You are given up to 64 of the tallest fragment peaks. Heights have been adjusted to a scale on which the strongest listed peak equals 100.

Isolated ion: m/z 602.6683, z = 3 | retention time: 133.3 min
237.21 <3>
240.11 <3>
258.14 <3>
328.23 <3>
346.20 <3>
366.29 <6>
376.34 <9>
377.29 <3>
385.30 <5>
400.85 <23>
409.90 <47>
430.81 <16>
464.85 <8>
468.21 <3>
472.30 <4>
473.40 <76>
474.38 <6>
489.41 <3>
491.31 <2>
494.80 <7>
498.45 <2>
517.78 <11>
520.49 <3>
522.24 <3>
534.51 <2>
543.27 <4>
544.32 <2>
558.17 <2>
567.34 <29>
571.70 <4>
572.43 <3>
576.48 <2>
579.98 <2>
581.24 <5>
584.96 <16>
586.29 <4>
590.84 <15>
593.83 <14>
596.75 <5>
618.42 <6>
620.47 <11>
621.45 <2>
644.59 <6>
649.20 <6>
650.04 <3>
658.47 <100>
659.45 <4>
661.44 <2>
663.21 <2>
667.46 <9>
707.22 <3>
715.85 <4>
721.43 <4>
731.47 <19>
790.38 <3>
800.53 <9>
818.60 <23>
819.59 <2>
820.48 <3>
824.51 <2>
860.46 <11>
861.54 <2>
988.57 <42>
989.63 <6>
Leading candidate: (tmt)-DIC(cam)IEQPTFPK(tmt)
Confidence: 99%
Modifications: a TMT 6/10/11-plex tag on the N-terminus, carbamidomethylation on C3 and a TMT 6/10/11-plex tag on K11
Chemical formula: C76[13C]8H134N16[15N]2O23S
Precursor error: +1.8 ppm
Matched intensity: 74%
Bond coverage: 7 of 10
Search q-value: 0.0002
Taxon: Homo sapiens
Observed mass: 1804.983 Da
Fragment annotation: {"y(2)++": 237.21, "y(1)": 376.34, "y(1) M+1": 377.29, "y(5)-H2O++": 400.85, "y(5)++": 409.90, "b(5)++": 430.81, "y(6)-H2O++": 464.85, "y(2)": 473.40, "y(2) M+1": 474.38, "b(6)++": 494.80, "b(8)-H2O++": 584.96, "b(8)++": 593.83, "b(3)": 618.42, "y(3)": 620.47, "y(3) M+1": 621.45, "b(9)-H2O++": 658.47, "b(9)++": 667.46, "y(4)": 721.43, "b(4) or y(10)++": 731.47, "y(5)-H2O": 800.53, "y(5)": 818.60, "y(5) M+1": 819.59, "b(5)": 860.46, "b(5) M+1": 861.54, "b(6)": 988.57, "b(6) M+1": 989.63}

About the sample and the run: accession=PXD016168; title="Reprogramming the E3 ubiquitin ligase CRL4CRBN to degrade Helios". This one is from Homo sapiens. Proteolysis was carried out with trypsin. Setup: Orbitrap Fusion Lumos, CID. Expect fragment mass errors of up to 0.5 m/z.